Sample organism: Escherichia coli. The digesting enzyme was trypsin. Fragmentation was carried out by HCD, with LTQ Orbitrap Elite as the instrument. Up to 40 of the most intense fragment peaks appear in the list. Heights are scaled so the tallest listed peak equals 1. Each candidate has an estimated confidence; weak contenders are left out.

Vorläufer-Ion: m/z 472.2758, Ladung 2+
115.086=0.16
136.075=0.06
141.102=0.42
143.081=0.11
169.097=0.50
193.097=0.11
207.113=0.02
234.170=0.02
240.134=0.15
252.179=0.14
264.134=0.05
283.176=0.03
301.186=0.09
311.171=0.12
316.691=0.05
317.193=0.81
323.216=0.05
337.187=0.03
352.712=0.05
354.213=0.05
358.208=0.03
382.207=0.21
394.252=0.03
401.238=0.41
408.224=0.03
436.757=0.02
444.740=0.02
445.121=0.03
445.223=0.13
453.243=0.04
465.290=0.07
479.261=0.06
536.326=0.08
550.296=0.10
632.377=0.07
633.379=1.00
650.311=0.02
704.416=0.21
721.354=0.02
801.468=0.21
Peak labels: 115.086 (a2), 141.102 (int(AP-CO)), 143.081 (b2), 169.097 (int(AP)), 234.170 (y2-H2O), 240.134 (b3), 252.179 (y2), 283.176 (a4), 311.171 (b4), 317.193 (y7²⁺), 323.216 (y3), 337.187 (int(APAP)), 352.712 (y8²⁺), 382.207 (int(PAAAA)), 394.252 (y4), 401.238 (y9²⁺), 408.224 (b5), 436.757 (y10²⁺), 465.290 (y5), 479.261 (b6), 536.326 (y6), 550.296 (b7), 633.379 (y7), 704.416 (y8), 801.468 (y9)
Peptide: AAPAPAAAAPK[Label:13C(6)15N(2)] (prob. 99%)
Modifications: a heavy SILAC label on K11 | Calculated mass: 942.5378 Da | Intensity explained: 86% | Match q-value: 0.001 | Source protein: PTS system mannose-specific EIIAB component (manX, P69799) | Species: Escherichia coli | Residues the ladder does not order: P10-K11